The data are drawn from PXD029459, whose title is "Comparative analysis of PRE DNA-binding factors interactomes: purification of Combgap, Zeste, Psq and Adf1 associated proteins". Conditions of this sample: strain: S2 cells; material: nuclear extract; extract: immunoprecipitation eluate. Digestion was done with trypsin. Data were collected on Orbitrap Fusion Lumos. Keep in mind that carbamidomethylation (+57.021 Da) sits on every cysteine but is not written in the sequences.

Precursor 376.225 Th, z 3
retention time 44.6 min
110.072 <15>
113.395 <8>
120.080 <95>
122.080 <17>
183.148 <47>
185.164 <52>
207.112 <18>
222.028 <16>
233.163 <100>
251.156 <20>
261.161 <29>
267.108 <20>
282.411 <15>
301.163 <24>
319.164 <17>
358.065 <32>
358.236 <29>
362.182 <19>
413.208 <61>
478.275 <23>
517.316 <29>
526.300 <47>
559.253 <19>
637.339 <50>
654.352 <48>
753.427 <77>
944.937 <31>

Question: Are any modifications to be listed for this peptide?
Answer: None to report.

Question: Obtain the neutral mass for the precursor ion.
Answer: The neutral mass is 1125.653 Da, from (m/z − 1.00728) × 3.

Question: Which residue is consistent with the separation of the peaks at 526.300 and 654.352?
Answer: Subtraction gives 128.052, which matches the residue mass of glutamine (Q) (128.059).

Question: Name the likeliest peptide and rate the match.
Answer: LFLVQLHEK
Reliability: 99%

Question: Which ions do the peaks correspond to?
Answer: 413.208 (y3), 207.112 (y3++), 526.300 (y4), 654.352 (y5), 753.427 (y6), 261.161 (b2), 637.339 (y5-NH3), 319.164 (y5-NH3++), 233.163 (a2), 267.108 (int. HE), 478.275 (int. VQLH), 110.072 (imm H), 120.080 (imm F)

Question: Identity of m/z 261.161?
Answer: The peak at m/z 261.161 belongs to b2, i.e. the first 2 residues (LF), charge 1+.

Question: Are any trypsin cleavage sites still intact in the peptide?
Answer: The peptide contains none.

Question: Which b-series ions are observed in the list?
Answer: b2.